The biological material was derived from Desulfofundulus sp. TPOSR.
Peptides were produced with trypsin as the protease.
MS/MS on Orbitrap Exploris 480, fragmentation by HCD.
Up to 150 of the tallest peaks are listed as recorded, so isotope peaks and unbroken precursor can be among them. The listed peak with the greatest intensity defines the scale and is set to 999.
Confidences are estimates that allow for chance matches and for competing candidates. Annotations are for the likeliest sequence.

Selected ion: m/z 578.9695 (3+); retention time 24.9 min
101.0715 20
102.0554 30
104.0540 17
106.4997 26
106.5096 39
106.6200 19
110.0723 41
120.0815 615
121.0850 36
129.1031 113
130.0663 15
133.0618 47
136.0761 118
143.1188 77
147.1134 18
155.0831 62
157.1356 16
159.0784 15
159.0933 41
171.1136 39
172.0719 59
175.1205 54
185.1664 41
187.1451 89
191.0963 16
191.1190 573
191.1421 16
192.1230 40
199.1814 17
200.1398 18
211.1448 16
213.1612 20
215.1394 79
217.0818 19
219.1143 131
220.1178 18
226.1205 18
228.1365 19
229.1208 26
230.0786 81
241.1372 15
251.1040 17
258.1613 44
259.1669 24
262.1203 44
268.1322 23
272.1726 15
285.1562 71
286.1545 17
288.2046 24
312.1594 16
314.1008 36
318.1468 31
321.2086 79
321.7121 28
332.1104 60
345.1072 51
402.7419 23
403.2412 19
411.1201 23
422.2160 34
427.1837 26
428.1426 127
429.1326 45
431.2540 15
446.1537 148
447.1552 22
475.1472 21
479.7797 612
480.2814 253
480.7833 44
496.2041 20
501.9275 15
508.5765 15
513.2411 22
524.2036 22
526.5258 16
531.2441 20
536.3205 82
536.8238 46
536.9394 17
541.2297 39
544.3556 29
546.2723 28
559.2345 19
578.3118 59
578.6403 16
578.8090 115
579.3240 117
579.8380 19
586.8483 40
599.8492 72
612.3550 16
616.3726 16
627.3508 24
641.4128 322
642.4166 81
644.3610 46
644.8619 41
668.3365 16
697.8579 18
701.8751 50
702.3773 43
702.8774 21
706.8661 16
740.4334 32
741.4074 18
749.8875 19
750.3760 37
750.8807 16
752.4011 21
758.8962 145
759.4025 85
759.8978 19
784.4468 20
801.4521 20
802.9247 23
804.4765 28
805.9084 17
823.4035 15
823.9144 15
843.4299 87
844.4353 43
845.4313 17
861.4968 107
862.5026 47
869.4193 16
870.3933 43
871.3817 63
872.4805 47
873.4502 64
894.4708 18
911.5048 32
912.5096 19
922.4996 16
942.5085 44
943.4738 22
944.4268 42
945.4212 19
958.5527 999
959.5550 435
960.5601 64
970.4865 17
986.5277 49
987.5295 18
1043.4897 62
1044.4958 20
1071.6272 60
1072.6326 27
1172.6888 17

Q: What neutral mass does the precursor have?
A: 1733.887 Da, i.e. (m/z − 1.00728) × 3.

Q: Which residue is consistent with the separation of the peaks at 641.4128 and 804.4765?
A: The distance between the peaks is 163.0637, which fits the residue mass of tyrosine (Y), 163.0633.

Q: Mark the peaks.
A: 101.07 is imm Q, 120.08 is imm F, 121.09 is imm F isotope, 136.08 is imm Y, 155.08 is internal-PG, 175.12 is y1, 187.15 is internal-TL-CO, 191.12 is a2, 192.12 is a2 isotope, 200.14 is y3-NH3++, 211.14 is internal-LP, 215.14 is internal-TL, 217.08 is internal-DT, 219.11 is b2, 220.12 is b2 isotope, 226.12 is internal-PQ, 230.08 is internal-ND, 262.12 is internal-FN, 288.20 is y2, 314.10 is internal-DDT-H2O, 318.15 is internal-PGY, 321.21 is y5++, 321.71 is y5++ isotope, 332.11 is internal-DDT, 345.11 is internal-NDD, 402.74 is y6++, 403.24 is y6++ isotope, 431.25 is y7++, 446.15 is internal-NDDT, 447.16 is internal-NDDT isotope, 479.78 is y8++, 480.28 is y8++ isotope, 480.78 is y8++ 2nd isotope, 536.32 is y9++, 536.82 is y9++ isotope, 544.36 is y4, 586.85 is y10++, 641.41 is y5, 642.42 is y5 isotope, 644.36 is y11++, 644.86 is y11++ isotope, 701.88 is y12++, 702.38 is y12++ isotope, 702.88 is y12++ 2nd isotope, 749.89 is y13-H2O++, 750.38 is y13-NH3++, 750.88 is y13-NH3++ isotope, 758.90 is y13++, 759.40 is y13++ isotope, 759.90 is y13++ 2nd isotope, 804.48 is y6, 861.50 is y7, 862.50 is y7 isotope, 958.55 is y8, 959.56 is y8 isotope, 960.56 is y8 2nd isotope, 1071.63 is y9, 1072.63 is y9 isotope, 1172.69 is y10

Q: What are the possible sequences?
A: AFNDDTLPGYPQKLR
Certainty: almost certain

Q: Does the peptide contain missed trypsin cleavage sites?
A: 1, after K13.

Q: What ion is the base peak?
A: m/z 958.5527: y8, the last 8 residues (PGYPQKLR), charge 1+.